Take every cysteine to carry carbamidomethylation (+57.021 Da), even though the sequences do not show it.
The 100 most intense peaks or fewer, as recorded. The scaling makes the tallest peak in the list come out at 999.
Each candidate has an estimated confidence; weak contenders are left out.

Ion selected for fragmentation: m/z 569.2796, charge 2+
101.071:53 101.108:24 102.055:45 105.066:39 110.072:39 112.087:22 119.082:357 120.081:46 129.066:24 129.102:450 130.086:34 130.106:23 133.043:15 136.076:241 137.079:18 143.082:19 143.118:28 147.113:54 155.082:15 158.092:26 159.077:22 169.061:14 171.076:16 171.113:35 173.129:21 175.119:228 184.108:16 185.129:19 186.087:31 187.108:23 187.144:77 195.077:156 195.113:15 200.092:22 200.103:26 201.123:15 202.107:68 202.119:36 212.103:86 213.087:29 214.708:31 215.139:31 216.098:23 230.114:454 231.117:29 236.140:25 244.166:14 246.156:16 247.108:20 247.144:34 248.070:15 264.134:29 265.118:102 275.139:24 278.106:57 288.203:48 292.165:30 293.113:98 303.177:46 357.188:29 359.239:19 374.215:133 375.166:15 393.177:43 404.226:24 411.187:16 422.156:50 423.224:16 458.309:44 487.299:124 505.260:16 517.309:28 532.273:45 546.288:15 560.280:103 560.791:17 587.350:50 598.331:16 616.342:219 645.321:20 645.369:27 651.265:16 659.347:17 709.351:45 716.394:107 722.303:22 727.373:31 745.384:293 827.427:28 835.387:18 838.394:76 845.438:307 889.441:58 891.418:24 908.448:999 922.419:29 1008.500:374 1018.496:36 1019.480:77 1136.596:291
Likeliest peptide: YEEAVAATQR
Match confidence: very high, 98%
Modified residues: none; Chemical formula: C48H76N14O18; Calculated mass: 1136.5462 Da; Precursor mass error: -1.4 ppm; Backbone bonds with an ion: 6 of 9; Stretches of unproven order: Y1-E2, V5-A7
Fragment matches: y1+ = 175.119; y2+ = 303.177; y3+ = 404.226; y6+ = 645.369; y8+ = 845.438; y8++ = 423.224; b2+ = 293.113; b3+ = 422.156; b8+ = 835.387; y1-NH3+ = 158.092; a2+ = 265.118; p-H2O++ = 560.280; immonium Q = 101.071; immonium E = 102.055; immonium R-NH3 = 112.087; immonium Y = 136.076; immonium Y isotope = 137.079

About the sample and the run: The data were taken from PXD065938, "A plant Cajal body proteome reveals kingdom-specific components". Sample source (organism): Nicotiana benthamiana. Experimental condition: material: leaf; extract: streptavidin-enriched biotinylated proteins; treatment: biotin labelling; method: Q Exactive HF, top7; pooled peak list. The proteins underwent trypsin digestion. Charge deconvolution was applied to those fragments whose charge was readable.